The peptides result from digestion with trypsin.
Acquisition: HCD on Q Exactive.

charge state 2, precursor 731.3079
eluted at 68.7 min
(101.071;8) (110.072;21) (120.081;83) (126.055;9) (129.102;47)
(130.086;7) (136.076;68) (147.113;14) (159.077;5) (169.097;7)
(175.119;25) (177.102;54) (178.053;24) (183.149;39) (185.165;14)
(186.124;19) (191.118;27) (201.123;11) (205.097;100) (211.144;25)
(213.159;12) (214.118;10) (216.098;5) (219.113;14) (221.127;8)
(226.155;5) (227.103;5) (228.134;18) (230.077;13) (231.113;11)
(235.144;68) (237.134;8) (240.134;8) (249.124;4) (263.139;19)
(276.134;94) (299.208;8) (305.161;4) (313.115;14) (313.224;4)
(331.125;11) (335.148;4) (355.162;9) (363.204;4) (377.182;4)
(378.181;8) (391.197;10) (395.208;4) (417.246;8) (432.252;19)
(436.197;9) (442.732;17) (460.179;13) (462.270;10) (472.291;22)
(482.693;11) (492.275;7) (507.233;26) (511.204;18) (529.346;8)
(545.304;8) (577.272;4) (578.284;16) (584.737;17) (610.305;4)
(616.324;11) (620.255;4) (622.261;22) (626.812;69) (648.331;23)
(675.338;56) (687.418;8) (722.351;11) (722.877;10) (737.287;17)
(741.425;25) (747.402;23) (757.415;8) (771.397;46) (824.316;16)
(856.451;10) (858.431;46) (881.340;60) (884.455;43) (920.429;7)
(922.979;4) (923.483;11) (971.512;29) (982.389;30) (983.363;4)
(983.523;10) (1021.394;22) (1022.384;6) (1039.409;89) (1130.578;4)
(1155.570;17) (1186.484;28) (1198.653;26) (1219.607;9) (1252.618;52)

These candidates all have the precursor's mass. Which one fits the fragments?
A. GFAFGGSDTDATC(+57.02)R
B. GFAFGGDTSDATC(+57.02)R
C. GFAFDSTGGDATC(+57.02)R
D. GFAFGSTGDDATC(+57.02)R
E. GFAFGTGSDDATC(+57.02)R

Select E (GFAFGTGSDDATC(+57.02)R). Matched b and y ions: 10 for A, 10 for B, 9 for C, 11 for D and 13 for E.

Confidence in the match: confident
Peak assignments: 120.081 -> imm F; 175.119 -> y1; 177.102 -> a2; 205.097 -> b2; 216.098 -> GTG internal; 276.134 -> b3; 335.148 -> y2; 377.182 -> AFGT internal; 436.197 -> y3; 482.693 -> y9-H2O^2; 507.233 -> y4; 511.204 -> y10-H2O^2; 584.737 -> y11-H2O^2; 620.255 -> y12-H2O^2; 622.261 -> y5; 737.287 -> y6; 824.316 -> y7; 881.340 -> y8; 982.389 -> y9; 1021.394 -> y10-H2O; 1022.384 -> y10-NH3; 1039.409 -> y10; 1186.484 -> y11